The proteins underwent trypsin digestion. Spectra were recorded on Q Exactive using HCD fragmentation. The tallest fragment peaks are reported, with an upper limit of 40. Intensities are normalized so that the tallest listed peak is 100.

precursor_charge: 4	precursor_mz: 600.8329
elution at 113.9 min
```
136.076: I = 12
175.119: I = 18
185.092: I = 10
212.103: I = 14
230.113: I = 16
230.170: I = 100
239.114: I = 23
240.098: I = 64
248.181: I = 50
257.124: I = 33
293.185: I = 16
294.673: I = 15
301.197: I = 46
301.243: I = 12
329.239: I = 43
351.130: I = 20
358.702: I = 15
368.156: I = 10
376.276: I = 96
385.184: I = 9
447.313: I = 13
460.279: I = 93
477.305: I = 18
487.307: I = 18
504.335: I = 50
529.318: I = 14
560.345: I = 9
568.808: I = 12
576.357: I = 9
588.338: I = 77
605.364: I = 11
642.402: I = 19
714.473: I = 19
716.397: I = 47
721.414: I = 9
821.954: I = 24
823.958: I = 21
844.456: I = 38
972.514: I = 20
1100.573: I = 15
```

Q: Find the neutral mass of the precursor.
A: Take the m/z, subtract 1.00728, multiply what remains by 4, and you get 2399.302 Da.

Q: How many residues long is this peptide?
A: The peptide has 16 residues.

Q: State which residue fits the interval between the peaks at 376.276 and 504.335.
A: Subtraction gives 128.059, which matches the residue mass of glutamine (Q) (128.059).

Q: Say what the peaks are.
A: 212.103 int QT-H2O | 230.113 int QT | 230.170 intact tag | 257.124 int QQ | 301.197 y3++ | 301.243 a1 | 329.239 b1 | 376.276 y1 | 385.184 int QQQ | 460.279 b2 | 487.307 y2-NH3 | 504.335 y2 | 560.345 a3 | 588.338 b3 | 714.473 y4 | 716.397 b4 | 844.456 b5 | 972.514 b6 | 1100.573 b7

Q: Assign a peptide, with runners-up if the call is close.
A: (+229.16)-VMQQQQQTTQQQLPQK(+229.16)
Estimated probability: 0.99

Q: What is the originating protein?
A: Splicing factor 3A subunit 1 (SF3A1, Q15459), residues 116 to 131.

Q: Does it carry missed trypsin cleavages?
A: Zero.

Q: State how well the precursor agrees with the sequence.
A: The error is +1.2 ppm, given a calculated m/z of 600.8322.